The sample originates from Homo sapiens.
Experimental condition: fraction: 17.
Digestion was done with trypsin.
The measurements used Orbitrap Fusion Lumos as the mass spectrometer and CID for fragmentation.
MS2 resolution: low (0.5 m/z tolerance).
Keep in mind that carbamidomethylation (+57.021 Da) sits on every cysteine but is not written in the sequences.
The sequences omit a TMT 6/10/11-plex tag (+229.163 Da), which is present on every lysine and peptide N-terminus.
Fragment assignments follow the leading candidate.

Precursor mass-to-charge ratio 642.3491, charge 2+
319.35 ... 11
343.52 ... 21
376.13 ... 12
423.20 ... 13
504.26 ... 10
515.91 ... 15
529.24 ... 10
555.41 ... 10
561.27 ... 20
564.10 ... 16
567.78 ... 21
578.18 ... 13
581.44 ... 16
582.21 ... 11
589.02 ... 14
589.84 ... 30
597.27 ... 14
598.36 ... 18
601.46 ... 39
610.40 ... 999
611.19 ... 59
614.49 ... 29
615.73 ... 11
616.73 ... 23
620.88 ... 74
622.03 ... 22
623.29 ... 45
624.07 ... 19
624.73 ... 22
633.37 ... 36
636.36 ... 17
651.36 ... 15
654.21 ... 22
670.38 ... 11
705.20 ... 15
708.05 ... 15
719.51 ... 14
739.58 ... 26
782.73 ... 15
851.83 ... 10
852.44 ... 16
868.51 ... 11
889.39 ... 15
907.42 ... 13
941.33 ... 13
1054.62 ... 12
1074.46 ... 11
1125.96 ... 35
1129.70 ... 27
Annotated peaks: parent-H2O++ at 633.37
Candidate: LSM[Oxidation]EDSK 50%; alternatively ISDEM[Oxidation]SK 10%
Different peptides fit this precursor.
Neutral mass: 1282.684 Da